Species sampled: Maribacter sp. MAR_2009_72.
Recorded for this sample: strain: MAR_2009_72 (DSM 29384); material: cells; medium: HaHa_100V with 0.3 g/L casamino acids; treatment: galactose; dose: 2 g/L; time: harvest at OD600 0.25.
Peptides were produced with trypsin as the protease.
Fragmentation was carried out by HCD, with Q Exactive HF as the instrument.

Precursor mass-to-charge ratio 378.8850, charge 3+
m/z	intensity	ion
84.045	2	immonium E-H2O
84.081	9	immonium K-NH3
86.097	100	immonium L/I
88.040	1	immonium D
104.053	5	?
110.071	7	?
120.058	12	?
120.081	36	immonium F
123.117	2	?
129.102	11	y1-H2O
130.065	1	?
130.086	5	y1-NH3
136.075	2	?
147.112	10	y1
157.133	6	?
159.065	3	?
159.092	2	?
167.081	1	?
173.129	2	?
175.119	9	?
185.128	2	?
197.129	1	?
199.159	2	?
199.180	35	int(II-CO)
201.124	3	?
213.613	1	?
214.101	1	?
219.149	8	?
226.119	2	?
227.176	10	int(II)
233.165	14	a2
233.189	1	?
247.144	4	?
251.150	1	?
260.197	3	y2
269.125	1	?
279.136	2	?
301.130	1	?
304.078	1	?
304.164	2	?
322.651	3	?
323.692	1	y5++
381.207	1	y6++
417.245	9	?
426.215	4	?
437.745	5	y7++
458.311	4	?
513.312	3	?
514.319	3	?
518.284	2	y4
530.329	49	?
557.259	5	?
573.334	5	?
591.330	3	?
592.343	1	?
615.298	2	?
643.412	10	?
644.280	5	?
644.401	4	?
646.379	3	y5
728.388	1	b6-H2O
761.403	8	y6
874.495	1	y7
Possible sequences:
1) FIIDKEEIK - very high
Modifications: none; Calculated monoisotopic mass: 1133.6332 Da; Explained intensity: 57%; Backbone bonds with an ion: 6 of 8; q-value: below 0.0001; Stretches of unproven order: F1-I2